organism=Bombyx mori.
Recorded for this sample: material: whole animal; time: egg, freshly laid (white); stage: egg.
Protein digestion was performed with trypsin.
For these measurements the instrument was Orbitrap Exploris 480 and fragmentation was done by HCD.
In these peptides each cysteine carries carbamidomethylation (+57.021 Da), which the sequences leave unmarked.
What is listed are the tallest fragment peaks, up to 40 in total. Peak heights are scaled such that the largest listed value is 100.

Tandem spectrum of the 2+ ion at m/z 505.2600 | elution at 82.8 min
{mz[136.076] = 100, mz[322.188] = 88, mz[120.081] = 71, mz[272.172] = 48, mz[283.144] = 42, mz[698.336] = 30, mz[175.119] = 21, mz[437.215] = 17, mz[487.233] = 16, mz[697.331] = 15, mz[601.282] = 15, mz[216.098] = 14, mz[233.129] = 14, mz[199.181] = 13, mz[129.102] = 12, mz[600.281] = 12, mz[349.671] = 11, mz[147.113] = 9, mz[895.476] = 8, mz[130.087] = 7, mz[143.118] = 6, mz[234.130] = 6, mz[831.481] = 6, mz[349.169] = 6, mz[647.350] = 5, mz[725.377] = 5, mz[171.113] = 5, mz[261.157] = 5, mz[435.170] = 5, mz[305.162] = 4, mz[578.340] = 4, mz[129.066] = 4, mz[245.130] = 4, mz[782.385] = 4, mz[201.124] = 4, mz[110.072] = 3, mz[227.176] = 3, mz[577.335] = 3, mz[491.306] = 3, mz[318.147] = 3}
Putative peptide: TNFIFDPR
Confidence: 95%
Formula: C47H68N12O13
Monoisotopic mass: 1008.5029 Da
Share of listed intensity explained: 24%
Bond coverage: 4 of 7
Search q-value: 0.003
Protein match: Vitellogenin domain-containing protein (101743290, A0A8R2M810)
Observed mass: 1008.505 Da
Matched peaks: Imm-F 120.081, y1 175.119, b2 216.098, y2 272.172, y5 647.350